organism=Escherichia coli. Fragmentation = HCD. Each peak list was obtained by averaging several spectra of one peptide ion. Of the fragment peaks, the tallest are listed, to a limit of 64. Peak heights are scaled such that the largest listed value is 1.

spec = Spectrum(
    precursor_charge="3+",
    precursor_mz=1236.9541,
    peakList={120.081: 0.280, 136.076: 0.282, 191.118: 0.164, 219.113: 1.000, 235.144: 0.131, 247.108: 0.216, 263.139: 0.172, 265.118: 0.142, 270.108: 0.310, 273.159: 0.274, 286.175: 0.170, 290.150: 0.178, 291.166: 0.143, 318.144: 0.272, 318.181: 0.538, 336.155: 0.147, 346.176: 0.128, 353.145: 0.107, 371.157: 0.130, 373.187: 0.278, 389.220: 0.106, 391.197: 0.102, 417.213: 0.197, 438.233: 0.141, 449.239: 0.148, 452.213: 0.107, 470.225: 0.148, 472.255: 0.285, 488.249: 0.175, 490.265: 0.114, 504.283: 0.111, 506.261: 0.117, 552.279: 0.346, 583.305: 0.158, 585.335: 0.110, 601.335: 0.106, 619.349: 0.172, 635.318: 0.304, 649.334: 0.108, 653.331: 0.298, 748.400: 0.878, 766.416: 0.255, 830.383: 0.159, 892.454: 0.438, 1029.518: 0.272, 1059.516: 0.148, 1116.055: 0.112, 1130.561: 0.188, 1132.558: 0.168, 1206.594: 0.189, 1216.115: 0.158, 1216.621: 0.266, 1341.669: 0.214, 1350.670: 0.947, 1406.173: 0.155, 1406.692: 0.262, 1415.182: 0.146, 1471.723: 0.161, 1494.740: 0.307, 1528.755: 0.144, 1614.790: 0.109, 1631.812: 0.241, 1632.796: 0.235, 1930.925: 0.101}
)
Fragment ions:
* 291.166 = y(3) +SGK
* 438.233 = y(4) +F
* 552.279 = y(5) +N
* 748.400 = y(7) +PV
* 892.454 = y(9) +GS
* 1029.518 = y(10) +H
* 1130.561 = y(11) +T
* 1494.740 = y(15)
* 1631.812 = y(16) +H
* 1930.925 = y(19) +N(+0.98)LA
* 1216.621 = y(24)++
* 1528.755 = y(30)++
* 1614.790 = y(32)++ +TA
* 219.113 = b(2) +FA
* 318.181 = b(3) +V
* 653.331 = b(6) +YTA
* 766.416 = b(7) +L
* 273.159 = y(3)-H2O
* 506.261 = y(10)-H2O++
* 1406.692 = y(28)-H2O++
* 635.318 = b(6)-H2O
* 191.118 = a(2)
* 235.144 = int. VY-CO
* 247.108 = int. YT-H2O
* 263.139 = int. VY
* 265.118 = int. YT
* 270.108 = int. PGD
* 286.175 = int. TAL
* 318.144 = int. YTA-H2O
* 336.155 = int. YTA
* 371.157 = int. PGDT
* 449.239 = int. YTAL
* 470.225 = int. PGDTV
* 583.305 = int. PGDTVL
* 120.081 = imm. F
* 136.076 = imm. Y
* 1632.796 = y(16) isotope
Best candidate: FAVYTALLEPGDTVLGMN(+0.98)LAHGGHLTHGSPVNFSGK
Match probability: 90%
Formula: C167H254N44O50S
Calculated monoisotopic mass: 3707.8406 Da